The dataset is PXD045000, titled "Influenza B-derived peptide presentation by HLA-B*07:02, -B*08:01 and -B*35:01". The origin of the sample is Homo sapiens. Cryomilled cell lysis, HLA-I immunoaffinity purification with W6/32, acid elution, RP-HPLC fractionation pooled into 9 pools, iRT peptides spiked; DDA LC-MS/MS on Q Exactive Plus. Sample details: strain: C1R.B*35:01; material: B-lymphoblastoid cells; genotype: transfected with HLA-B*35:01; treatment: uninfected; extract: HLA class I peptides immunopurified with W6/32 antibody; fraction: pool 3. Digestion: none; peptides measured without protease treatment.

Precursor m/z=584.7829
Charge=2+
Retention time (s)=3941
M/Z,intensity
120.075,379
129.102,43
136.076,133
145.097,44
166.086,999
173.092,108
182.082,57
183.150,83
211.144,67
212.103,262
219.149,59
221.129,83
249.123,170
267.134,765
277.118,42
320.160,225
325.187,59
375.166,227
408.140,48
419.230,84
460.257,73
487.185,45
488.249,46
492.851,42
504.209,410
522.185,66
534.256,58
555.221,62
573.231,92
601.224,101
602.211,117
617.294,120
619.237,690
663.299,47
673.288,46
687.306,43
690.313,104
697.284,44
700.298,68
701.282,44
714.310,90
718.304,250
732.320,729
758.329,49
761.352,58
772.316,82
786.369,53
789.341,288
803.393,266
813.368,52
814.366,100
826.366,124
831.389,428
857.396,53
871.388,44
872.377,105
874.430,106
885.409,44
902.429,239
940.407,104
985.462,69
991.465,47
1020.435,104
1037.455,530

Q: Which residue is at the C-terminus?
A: Phenylalanine (F)

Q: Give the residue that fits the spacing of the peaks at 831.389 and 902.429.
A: Delta = 71.040; match: alanine (A) (residue mass 71.037).

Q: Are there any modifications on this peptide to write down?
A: No, nothing to report.

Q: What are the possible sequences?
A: LPNYEDVATF (prob. 99%)

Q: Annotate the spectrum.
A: Imm-Y at 136.076, int. AT-CO at 145.097, y1 at 166.086, int. AT at 173.092, a2 at 183.150, b2 at 211.144, int. PN at 212.103, y2-H2O at 249.123, y2 at 267.134, y3-H2O at 320.160, b3 at 325.187, int. PNY at 375.166, int. YED at 408.140, y4-H2O at 419.230, a4 at 460.257, b4 at 488.249, int. PNYE at 504.209, int. NYED at 522.185, y5-H2O at 534.256, b5 at 617.294, int. PNYED at 619.237, y6-H2O at 663.299, b6-H2O at 714.310, int. PNYEDV at 718.304, b6 at 732.320, a7 at 803.393, b7-NH3 at 814.366, y7-H2O at 826.366, b7 at 831.389, a8 at 874.430, b8 at 902.429, y8-H2O at 940.407, b9-H2O at 985.462, y9-H2O at 1037.455

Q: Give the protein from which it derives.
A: U5 small nuclear ribonucleoprotein 200 kDa helicase (SNRNP200, O75643), residues 655 to 664.

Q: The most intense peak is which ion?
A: The ion y1 accounts for m/z 166.086: the last residue (F), charge 1+.

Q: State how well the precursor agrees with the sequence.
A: Since the calculated m/z is 584.7797, the error works out to +5.5 ppm.